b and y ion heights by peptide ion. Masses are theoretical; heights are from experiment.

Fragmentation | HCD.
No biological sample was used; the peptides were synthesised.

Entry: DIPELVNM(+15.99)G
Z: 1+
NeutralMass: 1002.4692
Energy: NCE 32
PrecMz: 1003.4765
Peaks
1) mz[223.075]=43 [y2]
2) mz[229.118]=11 [b2]
3) mz[326.171]=15 [b3]
4) mz[337.118]=100 [y3]
5) mz[436.186]=22 [y4]
6) mz[455.214]=86 [b4]
7) mz[549.270]=15 [y5]
8) mz[568.298]=44 [b5]
9) mz[667.366]=12 [b6]
10) mz[678.313]=1 [y6]
11) mz[775.365]=51 [y7]
12) mz[781.409]=2 [b7]
13) mz[928.444]=2 [b8]

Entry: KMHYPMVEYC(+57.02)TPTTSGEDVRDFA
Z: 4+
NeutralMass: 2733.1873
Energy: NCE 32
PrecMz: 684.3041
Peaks
1) mz[199.104]=24 [b3²⁺]
2) mz[237.123]=7 [y2]
3) mz[260.143]=4 [b2]
4) mz[329.163]=16 [b5²⁺]
5) mz[394.683]=36 [b6²⁺]
6) mz[397.202]=16 [b3]
7) mz[444.217]=42 [b7²⁺]
8) mz[454.709]=4 [y8²⁺]
9) mz[508.251]=33 [y4]
10) mz[508.738]=46 [b8²⁺]
11) mz[560.265]=39 [b4]
12) mz[590.270]=33 [b9²⁺]
13) mz[607.320]=100 [y5]
14) mz[647.799]=12 [y12²⁺]
15) mz[670.285]=23 [b10²⁺]
16) mz[698.323]=4 [y13²⁺]
17) mz[720.809]=43 [b11²⁺]
18) mz[722.347]=72 [y6]
19) mz[788.358]=23 [b6]
20) mz[819.859]=8 [b13²⁺]
21) mz[851.389]=27 [y7]
22) mz[887.427]=17 [b7]
23) mz[908.411]=73 [y8]
24) mz[995.443]=50 [y9]
25) mz[1016.469]=15 [b8]
26) mz[1096.491]=26 [y10]
27) mz[1179.533]=8 [b9]
28) mz[1197.538]=7 [y11]
29) mz[1294.591]=6 [y12]

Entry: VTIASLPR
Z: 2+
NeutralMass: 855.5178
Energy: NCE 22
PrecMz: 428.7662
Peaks
1) mz[175.119]=1 [y1]
2) mz[201.123]=66 [b2]
3) mz[236.648]=1 [y4²⁺]
4) mz[272.172]=8 [y2]
5) mz[314.207]=7 [b3]
6) mz[328.708]=28 [y6²⁺]
7) mz[379.232]=9 [y7²⁺]
8) mz[385.245]=14 [b4]
9) mz[385.256]=14 [y3]
10) mz[472.288]=60 [y4]
11) mz[543.325]=100 [y5]
12) mz[585.361]=1 [b6]
13) mz[656.409]=90 [y6]
14) mz[757.457]=18 [y7]

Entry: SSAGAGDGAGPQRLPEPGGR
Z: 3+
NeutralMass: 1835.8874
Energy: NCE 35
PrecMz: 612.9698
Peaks
1) mz[175.071]=14 [b2]
2) mz[175.119]=16 [y1]
3) mz[232.140]=1 [y2]
4) mz[246.108]=4 [b3]
5) mz[303.130]=9 [b4]
6) mz[374.167]=3 [b5]
7) mz[386.215]=52 [y4]
8) mz[441.251]=3 [y8²⁺]
9) mz[515.257]=2 [y5]
10) mz[553.807]=8 [y10²⁺]
11) mz[582.318]=27 [y11²⁺]
12) mz[612.310]=43 [y6]
13) mz[613.300]=76 [b14²⁺]
14) mz[617.836]=8 [y12²⁺]
15) mz[646.347]=100 [y13²⁺]
16) mz[703.860]=20 [y14²⁺]
17) mz[725.394]=6 [y7]
18) mz[732.371]=88 [y15²⁺]
19) mz[767.890]=40 [y16²⁺]
20) mz[796.400]=90 [y17²⁺]
21) mz[831.919]=36 [y18²⁺]
22) mz[875.435]=4 [y19²⁺]